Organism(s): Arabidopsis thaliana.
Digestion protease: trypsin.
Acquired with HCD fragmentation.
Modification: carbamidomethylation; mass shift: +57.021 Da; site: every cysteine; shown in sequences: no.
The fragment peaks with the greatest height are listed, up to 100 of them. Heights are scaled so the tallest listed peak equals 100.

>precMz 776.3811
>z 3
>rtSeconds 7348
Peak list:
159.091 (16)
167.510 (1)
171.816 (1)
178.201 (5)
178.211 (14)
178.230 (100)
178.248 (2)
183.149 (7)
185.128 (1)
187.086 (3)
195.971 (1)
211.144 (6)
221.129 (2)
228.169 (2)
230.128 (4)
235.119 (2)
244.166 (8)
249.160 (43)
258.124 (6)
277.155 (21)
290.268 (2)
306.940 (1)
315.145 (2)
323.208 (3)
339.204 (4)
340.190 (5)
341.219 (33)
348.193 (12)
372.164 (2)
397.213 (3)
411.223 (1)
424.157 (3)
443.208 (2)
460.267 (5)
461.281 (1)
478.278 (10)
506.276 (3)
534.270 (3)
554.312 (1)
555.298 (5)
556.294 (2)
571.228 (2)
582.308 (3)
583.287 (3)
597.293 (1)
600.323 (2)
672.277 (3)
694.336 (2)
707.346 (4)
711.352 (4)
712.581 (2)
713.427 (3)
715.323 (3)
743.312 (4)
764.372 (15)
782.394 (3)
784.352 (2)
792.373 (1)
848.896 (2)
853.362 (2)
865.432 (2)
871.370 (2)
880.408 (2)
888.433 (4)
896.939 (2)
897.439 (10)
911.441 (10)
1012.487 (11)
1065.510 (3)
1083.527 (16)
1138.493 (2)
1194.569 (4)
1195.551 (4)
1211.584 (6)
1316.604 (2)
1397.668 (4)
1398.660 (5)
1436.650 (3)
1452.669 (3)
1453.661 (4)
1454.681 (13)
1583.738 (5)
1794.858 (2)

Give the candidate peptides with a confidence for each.
1. YIAWPLQ(+0.98)GWQATFGGGDHPPK - 99%

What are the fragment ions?
Imm-W = 159.091 | PL-CO internal = 183.149 | IA internal = 185.128 | PL internal = 211.144 | AW-CO internal = 230.128 | HP internal = 235.119 | y2 = 244.166 | a2 = 249.160 | AW internal = 258.124 | b2 = 277.155 | WQ internal = 315.145 | y3-H2O = 323.208 | PLQ(+0.98) internal = 340.190 | y3 = 341.219 | b3 = 348.193 | GWQ internal = 372.164 | GWQA internal = 443.208 | y4-H2O = 460.267 | y4 = 478.278 | a4 = 506.276 | b4 = 534.270 | PLQ(+0.98)GW internal = 583.287 | y12-H2O++ = 597.293 | y7 = 707.346 | PLQ(+0.98)GWQ internal = 711.352 | y8 = 764.372 | y15++ = 792.373 | y17-H2O++ = 888.433 | y17++ = 897.439 | y9 = 911.441 | y10 = 1012.487 | y11-H2O = 1065.510 | y11 = 1083.527 | y12-NH3 = 1194.569 | y12 = 1211.584 | y13 = 1397.668 | y13 M+1 = 1398.660 | y14 = 1454.681 | y15 = 1583.738

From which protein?
Glutathione S-transferase class-mu 26 kDa isozyme (P08515, Schistosoma japonicum), residues 198 to 218.